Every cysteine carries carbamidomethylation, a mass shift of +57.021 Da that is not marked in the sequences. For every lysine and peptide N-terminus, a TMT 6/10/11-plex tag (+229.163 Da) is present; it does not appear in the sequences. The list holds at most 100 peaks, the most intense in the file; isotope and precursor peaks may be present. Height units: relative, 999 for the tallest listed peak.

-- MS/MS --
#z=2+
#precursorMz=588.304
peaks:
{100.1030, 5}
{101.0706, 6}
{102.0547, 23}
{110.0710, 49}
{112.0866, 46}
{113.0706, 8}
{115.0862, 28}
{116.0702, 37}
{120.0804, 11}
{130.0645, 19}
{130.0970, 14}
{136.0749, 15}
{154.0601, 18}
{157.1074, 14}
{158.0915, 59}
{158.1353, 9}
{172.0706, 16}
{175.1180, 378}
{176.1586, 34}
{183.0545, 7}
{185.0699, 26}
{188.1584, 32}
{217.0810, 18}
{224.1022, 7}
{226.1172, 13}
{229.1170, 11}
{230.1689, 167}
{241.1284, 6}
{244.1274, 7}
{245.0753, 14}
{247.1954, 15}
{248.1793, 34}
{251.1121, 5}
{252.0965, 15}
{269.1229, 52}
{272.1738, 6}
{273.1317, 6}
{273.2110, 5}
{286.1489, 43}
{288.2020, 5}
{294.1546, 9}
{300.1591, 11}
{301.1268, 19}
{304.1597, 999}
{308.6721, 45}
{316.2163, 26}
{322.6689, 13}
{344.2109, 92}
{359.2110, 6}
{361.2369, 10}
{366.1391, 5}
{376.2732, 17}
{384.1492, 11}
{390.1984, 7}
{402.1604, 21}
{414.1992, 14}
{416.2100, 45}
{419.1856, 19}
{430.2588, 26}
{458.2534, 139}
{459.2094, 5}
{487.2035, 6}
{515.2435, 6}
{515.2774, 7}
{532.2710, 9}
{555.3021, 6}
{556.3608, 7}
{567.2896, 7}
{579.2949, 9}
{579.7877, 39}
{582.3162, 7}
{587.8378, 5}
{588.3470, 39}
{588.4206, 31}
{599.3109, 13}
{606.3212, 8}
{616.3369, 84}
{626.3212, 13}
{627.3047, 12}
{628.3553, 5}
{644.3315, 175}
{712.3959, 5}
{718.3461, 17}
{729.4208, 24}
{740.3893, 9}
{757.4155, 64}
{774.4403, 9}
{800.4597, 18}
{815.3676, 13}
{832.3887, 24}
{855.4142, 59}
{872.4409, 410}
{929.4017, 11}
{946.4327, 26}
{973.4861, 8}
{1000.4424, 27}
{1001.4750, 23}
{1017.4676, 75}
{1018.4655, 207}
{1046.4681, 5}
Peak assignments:
304.1597	y2
872.4409	b5
175.1180	y1
644.3315	b3
230.1689	whole tag
458.2534	b2
344.2109	b1
616.3369	a3
757.4155	b4
158.0915	y1-NH3
855.4142	b5-NH3
112.0866	Imm-R-NH3
286.1489	y2-H2O
579.7877	precursor-NH3^2
316.2163	a1
430.2588	a2
832.3887	y6
729.4208	a4
102.0547	Imm-E
1001.4750	b6
402.1604	y3-NH3
301.1268	internal NW
419.1856	y3
217.0810	internal DE-CO
718.3461	y5
157.1074	y1-H2O
245.0753	internal DE
626.3212	b3-H2O
815.3676	y6-NH3
627.3047	b3-NH3
229.1170	internal ID
740.3893	b4-NH3
532.2710	y4
579.2949	precursor-H2O^2
973.4861	a6
515.2435	y4-NH3
273.1317	internal NW-CO
Possible peptides:
1. NNWIDER [0.99]
PTMs: only the fixed ones
Elemental formula: C48[13C]4H79N14[15N]O16
Calculated monoisotopic mass: 1174.5934 Da
Matched intensity: 72%
Bonds covered: 6 of 6
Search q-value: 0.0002
Observed mass: 1174.593 Da
Residues the ladder does not order: none

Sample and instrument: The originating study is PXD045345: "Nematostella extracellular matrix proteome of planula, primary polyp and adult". Sample species: Nematostella vectensis. Sample details: material: decellularized mesoglea (extracellular matrix). The protein sample was treated with trypsin for digestion. The instrument used was Q Exactive.